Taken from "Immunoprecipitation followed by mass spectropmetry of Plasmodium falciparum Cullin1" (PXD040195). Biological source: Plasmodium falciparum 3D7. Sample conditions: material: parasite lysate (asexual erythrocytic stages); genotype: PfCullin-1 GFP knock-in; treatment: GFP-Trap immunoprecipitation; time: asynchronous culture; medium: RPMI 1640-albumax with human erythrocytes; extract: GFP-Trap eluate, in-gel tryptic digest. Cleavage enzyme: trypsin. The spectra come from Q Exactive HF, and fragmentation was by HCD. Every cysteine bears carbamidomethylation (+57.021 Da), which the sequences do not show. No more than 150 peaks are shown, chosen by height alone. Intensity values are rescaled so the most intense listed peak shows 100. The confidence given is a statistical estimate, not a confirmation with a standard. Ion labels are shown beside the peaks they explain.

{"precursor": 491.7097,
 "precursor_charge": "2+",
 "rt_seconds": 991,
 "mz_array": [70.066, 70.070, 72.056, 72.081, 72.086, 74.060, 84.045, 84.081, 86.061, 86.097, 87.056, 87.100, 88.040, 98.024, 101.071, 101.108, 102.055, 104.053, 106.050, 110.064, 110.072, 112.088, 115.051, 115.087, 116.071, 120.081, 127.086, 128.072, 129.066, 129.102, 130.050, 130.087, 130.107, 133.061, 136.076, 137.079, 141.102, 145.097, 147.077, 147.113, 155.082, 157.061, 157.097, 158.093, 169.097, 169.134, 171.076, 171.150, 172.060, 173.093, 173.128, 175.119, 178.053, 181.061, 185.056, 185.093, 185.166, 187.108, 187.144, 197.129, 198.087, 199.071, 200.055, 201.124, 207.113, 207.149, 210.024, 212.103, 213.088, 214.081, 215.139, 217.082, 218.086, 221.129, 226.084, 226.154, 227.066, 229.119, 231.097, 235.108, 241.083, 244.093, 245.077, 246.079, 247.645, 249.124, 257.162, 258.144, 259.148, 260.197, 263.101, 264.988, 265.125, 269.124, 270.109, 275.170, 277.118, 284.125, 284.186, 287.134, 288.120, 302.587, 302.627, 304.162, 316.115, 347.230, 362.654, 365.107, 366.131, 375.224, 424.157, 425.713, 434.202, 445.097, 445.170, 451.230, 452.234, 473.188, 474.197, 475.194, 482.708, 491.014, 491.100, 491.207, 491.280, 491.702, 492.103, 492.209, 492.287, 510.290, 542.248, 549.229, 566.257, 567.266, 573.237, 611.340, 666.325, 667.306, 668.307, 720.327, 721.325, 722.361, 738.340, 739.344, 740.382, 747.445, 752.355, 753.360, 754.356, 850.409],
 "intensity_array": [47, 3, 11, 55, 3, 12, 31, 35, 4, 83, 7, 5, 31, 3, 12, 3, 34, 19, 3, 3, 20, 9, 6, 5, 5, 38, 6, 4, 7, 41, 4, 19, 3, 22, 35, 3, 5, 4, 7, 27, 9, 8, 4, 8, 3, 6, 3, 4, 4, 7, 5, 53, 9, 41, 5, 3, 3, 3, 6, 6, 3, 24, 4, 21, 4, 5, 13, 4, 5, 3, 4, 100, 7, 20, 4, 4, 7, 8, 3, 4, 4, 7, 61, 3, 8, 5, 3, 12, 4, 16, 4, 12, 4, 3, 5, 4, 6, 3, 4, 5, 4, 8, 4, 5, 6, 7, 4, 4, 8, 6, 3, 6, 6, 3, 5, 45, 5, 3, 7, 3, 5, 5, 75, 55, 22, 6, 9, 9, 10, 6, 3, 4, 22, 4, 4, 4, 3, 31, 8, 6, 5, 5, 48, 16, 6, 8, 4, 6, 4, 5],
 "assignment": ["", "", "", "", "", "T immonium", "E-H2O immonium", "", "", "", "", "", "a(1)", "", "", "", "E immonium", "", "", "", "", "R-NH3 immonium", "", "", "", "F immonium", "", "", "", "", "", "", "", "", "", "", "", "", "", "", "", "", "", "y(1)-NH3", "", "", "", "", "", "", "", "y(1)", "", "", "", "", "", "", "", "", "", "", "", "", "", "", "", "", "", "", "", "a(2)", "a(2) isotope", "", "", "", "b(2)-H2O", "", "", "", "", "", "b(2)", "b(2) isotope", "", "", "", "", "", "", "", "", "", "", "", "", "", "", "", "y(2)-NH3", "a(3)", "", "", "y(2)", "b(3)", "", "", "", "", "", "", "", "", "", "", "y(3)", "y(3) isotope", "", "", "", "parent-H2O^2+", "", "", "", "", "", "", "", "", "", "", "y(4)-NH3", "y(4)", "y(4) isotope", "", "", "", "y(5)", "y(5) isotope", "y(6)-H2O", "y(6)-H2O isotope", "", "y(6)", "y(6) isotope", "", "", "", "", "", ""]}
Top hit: DEATDFER
ID confidence: confident
Not ruled out: none
Calculated monoisotopic mass: 981.4040 Da | Mass error: +0.9 ppm | Backbone bonds with an ion: 6 of 7 | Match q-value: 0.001 | Source protein: 60S ribosomal protein L14, putative (PF3D7_1431700, Q8ILE8) | Species: Plasmodium falciparum | Order taken from the database: D1-E2